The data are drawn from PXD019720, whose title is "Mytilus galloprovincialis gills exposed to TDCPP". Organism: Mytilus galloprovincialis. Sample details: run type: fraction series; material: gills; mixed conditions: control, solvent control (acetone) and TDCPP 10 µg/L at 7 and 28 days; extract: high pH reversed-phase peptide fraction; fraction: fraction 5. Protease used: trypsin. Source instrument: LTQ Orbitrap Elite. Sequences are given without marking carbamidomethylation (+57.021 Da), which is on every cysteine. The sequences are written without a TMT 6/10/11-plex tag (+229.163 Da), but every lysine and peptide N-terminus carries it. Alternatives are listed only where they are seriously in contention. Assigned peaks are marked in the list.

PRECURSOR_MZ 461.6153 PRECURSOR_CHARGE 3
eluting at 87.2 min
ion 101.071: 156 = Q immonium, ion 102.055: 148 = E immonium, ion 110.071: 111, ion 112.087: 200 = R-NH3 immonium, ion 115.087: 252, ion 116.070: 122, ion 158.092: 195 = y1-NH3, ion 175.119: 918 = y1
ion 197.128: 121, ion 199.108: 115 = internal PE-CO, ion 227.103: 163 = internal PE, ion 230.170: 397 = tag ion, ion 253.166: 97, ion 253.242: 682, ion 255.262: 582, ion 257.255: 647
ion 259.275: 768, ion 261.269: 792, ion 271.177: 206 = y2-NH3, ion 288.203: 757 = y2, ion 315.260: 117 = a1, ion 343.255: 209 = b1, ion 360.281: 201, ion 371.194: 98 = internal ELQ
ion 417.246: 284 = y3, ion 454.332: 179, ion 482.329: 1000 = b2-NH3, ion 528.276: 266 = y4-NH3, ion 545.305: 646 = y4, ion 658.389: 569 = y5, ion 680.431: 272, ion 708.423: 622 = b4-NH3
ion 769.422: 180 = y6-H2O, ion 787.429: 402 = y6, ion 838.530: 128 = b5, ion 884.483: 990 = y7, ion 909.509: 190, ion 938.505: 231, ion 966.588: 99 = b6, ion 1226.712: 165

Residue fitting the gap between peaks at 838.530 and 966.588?
Gap 128.058: glutamine (Q), residue mass 128.059.

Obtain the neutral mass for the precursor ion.
Neutral mass: 1381.824 Da; formula: (m/z − 1.00728) × 3.

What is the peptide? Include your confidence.
LRPELQELR [0.99]